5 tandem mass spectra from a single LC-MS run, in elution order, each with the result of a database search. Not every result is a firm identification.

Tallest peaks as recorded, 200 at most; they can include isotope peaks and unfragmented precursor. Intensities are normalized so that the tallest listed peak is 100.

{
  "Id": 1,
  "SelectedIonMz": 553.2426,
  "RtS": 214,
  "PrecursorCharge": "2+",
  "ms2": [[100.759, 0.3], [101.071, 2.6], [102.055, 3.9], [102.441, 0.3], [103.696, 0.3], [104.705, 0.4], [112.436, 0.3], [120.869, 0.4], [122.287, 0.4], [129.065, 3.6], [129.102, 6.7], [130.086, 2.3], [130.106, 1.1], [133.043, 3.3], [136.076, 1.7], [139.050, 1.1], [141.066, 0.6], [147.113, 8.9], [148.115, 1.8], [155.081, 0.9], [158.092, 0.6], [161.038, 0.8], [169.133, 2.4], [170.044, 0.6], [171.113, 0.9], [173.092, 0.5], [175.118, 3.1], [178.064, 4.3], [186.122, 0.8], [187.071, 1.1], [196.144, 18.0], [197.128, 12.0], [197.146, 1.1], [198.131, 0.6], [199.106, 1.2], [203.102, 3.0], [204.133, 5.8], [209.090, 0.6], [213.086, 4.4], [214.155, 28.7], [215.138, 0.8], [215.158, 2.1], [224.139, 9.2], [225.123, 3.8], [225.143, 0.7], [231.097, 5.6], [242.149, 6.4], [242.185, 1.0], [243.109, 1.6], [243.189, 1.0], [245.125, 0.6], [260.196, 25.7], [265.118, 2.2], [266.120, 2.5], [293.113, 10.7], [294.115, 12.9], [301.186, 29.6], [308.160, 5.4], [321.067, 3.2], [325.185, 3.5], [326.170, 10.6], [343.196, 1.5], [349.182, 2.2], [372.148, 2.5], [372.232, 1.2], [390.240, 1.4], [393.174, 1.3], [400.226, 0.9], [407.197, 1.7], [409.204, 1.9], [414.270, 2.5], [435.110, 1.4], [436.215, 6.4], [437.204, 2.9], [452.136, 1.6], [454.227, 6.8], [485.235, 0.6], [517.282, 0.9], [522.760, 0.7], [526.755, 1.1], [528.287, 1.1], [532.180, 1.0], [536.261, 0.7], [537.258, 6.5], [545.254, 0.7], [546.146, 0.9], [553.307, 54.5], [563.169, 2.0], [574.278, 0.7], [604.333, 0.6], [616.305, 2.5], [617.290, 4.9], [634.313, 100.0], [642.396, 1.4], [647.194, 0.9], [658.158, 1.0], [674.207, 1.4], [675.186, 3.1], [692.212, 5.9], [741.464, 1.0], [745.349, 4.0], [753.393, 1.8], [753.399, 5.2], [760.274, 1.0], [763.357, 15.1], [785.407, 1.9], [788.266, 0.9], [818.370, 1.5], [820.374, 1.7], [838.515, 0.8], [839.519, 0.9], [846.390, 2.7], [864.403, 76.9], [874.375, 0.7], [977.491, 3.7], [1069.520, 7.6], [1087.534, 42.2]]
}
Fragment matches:
mz,ion
101.071,immonium Q
102.055,immonium E
129.102,y1-H2O+
130.086,y1-NH3+
130.106,y1-H2O+ isotope
133.043,a1+
147.113,y1+
148.115,y1+ isotope
186.122,y2-H2O+
204.133,y2+
301.186,y3+
321.067,b2+
414.270,y4+
435.110,b3+
546.146,b4-NH3+
563.169,b4+
674.207,b5-H2O+
675.186,b5-NH3+
692.212,b5+
785.407,y7+
788.266,b6-NH3+
Interpretation: C[+57.0215]C[+57.0215]NQEIPGK, probability 0.90
Theoretical neutral mass: 1104.4692 Da
Precursor neutral mass: 1104.471 Da

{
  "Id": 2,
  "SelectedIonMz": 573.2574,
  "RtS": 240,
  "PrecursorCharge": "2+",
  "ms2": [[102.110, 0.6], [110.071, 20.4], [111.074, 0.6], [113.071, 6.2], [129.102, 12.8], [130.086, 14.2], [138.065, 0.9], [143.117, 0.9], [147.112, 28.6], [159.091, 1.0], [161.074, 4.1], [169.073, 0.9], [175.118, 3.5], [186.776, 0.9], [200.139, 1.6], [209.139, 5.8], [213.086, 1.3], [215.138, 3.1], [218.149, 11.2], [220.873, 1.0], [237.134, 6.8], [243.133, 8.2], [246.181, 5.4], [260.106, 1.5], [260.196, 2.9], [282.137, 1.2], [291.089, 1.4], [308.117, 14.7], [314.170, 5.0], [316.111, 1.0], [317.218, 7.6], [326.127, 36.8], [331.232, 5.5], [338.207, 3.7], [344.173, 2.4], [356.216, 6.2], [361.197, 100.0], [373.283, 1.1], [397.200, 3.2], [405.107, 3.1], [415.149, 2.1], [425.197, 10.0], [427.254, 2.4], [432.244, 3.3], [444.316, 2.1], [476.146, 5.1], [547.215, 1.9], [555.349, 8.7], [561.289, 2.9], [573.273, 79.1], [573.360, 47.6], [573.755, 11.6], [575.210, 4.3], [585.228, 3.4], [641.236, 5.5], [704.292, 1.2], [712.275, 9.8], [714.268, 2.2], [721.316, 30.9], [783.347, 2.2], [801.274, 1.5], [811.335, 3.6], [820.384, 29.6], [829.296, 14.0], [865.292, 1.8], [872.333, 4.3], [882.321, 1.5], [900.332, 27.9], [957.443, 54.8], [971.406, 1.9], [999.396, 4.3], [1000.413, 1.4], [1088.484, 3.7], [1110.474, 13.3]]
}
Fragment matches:
mz,ion
110.071,immonium H
111.074,immonium H isotope
129.102,y1-H2O+
130.086,y1-NH3+
147.112,y1+
161.074,a2+
209.139,internal HV-CO
237.134,internal HV
246.181,y2+
260.106,internal VC[+57.0215]
308.117,b3-H2O+
316.111,internal EDA
317.218,y3+
326.127,b3+
397.200,a4+
405.107,internal C[+57.0215]ED
415.149,b7++
425.197,b4+
432.244,y4+
476.146,internal C[+57.0215]EDA
561.289,y5+
585.228,b5+
704.292,y6-NH3+
714.268,b6+
721.316,y6+
820.384,y7+
829.296,b7+
872.333,a8+
882.321,b8-H2O+
900.332,b8+
957.443,y8+
971.406,a9+
999.396,b9+
1088.484,y9+
Interpretation: GMHVC[+57.0215]EDAVK, probability 0.99
Theoretical neutral mass: 1144.5005 Da
Precursor neutral mass: 1144.500 Da

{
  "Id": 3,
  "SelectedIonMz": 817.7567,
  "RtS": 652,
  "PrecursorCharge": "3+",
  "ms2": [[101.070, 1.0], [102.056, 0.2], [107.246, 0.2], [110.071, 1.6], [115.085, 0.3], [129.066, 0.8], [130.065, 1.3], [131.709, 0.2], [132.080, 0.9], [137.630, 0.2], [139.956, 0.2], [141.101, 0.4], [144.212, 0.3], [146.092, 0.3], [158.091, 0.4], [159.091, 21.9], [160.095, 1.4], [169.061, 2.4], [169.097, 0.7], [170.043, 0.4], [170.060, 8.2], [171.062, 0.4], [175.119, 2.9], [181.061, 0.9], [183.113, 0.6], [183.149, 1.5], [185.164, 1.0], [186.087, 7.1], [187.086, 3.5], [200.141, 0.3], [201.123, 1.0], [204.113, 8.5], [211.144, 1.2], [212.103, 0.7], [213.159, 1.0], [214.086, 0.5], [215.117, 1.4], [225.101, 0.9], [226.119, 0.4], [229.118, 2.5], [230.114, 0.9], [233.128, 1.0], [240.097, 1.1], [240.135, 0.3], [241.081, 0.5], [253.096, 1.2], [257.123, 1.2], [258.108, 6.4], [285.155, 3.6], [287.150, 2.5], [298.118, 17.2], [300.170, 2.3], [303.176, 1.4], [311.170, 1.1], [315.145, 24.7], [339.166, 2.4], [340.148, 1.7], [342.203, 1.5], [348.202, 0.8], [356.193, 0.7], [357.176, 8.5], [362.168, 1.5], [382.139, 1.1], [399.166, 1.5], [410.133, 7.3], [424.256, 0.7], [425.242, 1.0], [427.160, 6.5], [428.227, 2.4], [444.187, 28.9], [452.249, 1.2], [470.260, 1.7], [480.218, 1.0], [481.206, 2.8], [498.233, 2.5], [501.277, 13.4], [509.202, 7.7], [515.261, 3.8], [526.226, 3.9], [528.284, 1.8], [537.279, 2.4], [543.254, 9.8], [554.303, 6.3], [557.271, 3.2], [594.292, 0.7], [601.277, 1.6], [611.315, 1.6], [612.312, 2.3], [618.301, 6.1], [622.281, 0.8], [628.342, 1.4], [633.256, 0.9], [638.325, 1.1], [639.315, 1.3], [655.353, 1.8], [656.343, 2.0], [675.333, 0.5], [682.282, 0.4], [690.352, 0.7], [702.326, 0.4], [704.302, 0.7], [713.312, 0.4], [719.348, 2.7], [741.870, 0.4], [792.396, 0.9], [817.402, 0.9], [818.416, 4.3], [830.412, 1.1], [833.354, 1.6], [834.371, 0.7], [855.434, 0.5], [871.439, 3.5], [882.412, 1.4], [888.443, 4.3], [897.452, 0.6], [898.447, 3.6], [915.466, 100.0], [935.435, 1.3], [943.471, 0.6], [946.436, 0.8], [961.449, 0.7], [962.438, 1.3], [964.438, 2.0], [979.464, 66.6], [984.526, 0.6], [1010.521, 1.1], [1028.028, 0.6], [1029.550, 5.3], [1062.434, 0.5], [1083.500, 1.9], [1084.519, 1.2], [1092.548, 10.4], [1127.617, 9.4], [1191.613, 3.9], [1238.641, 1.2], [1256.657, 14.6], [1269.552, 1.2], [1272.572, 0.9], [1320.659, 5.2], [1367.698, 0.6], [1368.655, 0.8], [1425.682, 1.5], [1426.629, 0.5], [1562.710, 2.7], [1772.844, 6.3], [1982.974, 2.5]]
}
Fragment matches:
mz,ion
101.070,immonium Q
110.071,immonium H
158.091,a2+
169.061,b2-NH3+
175.119,y1+
186.087,b2+
285.155,b3+
452.249,b5-NH3+
501.277,y4+
833.354,y7+
943.471,y17++
946.436,y8+
1083.500,y9+
1269.552,y11+
1562.710,y14+
1772.844,y16+
1982.974,y18+
Interpretation: GQVLAPLPLHGVADHLGC[+57.0215]DPQTR, probability 0.45 or GQVLAPLPIHGVADHLGC[+57.0215]DPQTR, probability 0.45
The I/L forms fit the peaks equally well.
Precursor neutral mass: 2450.248 Da

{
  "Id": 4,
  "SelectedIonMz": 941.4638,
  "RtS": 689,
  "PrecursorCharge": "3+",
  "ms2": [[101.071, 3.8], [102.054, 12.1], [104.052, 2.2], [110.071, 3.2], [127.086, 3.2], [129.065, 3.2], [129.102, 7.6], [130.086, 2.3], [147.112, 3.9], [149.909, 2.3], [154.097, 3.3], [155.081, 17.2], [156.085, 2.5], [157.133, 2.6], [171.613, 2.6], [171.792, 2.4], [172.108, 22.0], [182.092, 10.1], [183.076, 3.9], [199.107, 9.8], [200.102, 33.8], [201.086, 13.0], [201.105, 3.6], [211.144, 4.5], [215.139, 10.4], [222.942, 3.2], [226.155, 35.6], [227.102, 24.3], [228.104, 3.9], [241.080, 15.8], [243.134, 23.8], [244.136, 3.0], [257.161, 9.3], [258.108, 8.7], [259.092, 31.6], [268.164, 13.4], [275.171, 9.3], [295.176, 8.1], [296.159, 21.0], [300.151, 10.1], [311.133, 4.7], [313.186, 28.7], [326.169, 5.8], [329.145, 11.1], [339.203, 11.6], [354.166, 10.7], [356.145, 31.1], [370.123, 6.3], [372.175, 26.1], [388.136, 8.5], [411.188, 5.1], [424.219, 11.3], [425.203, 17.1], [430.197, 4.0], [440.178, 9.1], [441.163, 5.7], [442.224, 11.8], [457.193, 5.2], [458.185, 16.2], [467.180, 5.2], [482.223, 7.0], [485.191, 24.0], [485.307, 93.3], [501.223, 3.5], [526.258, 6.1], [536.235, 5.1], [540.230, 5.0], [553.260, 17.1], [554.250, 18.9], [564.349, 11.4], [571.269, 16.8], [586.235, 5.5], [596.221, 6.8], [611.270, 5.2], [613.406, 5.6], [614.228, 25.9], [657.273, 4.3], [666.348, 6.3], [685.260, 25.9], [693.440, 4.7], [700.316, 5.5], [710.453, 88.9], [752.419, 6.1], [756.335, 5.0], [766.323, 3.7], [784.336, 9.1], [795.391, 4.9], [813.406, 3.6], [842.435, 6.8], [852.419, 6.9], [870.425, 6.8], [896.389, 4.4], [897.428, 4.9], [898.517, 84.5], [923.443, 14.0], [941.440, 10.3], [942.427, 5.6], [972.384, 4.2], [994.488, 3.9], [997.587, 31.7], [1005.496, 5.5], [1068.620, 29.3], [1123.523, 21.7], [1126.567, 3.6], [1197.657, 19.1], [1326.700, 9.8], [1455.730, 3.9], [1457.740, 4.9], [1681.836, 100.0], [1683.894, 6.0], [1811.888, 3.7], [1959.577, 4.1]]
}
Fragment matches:
mz,ion
101.071,a1+
102.054,immonium E
104.052,immonium M
129.065,internal GA
129.102,y1-H2O+
130.086,y1-NH3+
147.112,y1+
172.108,a2+
182.092,b2-H2O+
183.076,b2-NH3+
199.107,internal EP-CO
200.102,b2+
201.086,internal AE
201.105,b2+ isotope
211.144,internal PL
215.139,internal IE-CO
226.155,internal PK
227.102,internal EP
228.104,internal EP isotope
241.080,internal EE-H2O
243.134,internal IE
244.136,internal IE isotope
257.161,y2-H2O+
258.108,internal EGA
259.092,internal EE
275.171,y2+
295.176,b3-H2O+
296.159,b3-NH3+
313.186,b3+
329.145,internal EGAA
339.203,internal PLQ
354.166,internal IEE-H2O
356.145,internal EPE
370.123,internal EEE-H2O
372.175,internal IEE
388.136,internal EEE
424.219,b4-H2O+
425.203,b4-NH3+
442.224,b4+
485.307,y4+
553.260,b5-H2O+
554.250,b5-NH3+
564.349,internal PKPLQ
571.269,b5+
613.406,y5+
614.228,internal PEEEE
666.348,b6-H2O+
693.440,y6-NH3+
710.453,y6+
795.391,b7-H2O+
813.406,b7+
852.419,b8-H2O+
870.425,b8+
897.428,y16-NH3++
898.517,y8+
923.443,b9-H2O+
994.488,b10-H2O+
997.587,y9+
1005.496,y19++
1068.620,y10+
1123.523,b11-H2O+
1126.567,y21++
1197.657,y11+
1326.700,y12+
1455.730,y13+
1681.836,y15+
Interpretation: QAIEELEGAAEPEEEEAVGMPKPLQK, probability 0.99
Theoretical neutral mass: 2821.3692 Da
Precursor neutral mass: 2821.370 Da

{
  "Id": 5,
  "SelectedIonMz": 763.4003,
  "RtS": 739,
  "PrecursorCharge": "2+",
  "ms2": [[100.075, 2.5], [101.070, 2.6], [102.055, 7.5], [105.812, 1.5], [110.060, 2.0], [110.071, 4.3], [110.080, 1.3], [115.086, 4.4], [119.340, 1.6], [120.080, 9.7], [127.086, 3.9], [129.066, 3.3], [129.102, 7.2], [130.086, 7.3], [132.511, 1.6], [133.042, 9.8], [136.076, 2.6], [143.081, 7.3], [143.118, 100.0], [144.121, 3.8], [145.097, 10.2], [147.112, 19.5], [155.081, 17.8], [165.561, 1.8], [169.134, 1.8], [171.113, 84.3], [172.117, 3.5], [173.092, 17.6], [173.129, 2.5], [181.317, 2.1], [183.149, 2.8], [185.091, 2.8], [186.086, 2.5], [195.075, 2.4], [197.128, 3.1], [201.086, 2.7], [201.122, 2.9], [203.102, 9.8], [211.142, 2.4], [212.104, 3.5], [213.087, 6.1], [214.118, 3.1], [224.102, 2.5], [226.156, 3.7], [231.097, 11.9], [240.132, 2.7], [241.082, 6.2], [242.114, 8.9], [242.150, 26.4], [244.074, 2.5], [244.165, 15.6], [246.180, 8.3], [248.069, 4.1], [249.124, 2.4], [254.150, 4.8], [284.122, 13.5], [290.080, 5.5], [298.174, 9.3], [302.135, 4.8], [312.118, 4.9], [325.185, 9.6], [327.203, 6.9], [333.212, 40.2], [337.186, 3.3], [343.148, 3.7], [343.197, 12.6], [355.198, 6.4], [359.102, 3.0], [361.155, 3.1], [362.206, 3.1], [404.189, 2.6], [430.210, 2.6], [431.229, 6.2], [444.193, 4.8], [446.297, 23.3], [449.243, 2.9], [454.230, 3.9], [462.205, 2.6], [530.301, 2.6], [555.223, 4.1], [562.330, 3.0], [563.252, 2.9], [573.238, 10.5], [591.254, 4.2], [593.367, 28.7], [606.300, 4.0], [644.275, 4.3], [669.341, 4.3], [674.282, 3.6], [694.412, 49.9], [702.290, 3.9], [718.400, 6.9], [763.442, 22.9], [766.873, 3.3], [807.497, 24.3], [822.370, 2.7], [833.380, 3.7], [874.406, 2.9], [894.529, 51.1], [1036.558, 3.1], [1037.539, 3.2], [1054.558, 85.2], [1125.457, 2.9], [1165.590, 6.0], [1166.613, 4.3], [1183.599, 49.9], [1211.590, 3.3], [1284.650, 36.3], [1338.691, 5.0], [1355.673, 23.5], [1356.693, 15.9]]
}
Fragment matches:
mz,ion
102.055,immonium E
120.080,immonium F
129.102,y1-H2O+
130.086,y1-NH3+
133.042,immonium C(cam)
143.118,a2+
144.121,a2+ isotope
145.097,internal AT-CO
147.112,y1+
155.081,internal AT-H2O
171.113,b2+
172.117,b2+ isotope
173.092,internal AT
173.129,internal SL-CO
201.122,internal SL
203.102,internal TE-CO
213.087,internal TE-H2O
231.097,internal TE
242.150,b3+
246.180,y2+
248.069,internal C[+57.0215]S
249.124,internal TF
284.122,internal ATE-H2O
290.080,internal EC[+57.0215]
302.135,internal ATE
325.185,b4-H2O+
333.212,y3+
343.197,b4+
361.155,internal C[+57.0215]SL
362.206,internal LTF
446.297,y4+
454.230,b5-H2O+
593.367,y5+
669.341,y12-H2O++
694.412,y6+
807.497,y7+
894.529,y8+
1037.539,y9-NH3+
1054.558,y9+
1165.590,y10-H2O+
1183.599,y10+
1284.650,y11+
Interpretation: AVATEC[+57.0215]SLTFLSVK, probability 0.99
Theoretical neutral mass: 1524.7858 Da
Precursor neutral mass: 1524.786 Da

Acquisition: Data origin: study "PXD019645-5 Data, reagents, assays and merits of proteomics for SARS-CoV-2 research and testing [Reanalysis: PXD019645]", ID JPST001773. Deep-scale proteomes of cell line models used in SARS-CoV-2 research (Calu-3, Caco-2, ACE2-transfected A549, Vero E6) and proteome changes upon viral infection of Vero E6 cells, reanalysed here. Proteins were cut into peptides with trypsin. Recorded on Orbitrap Fusion Lumos.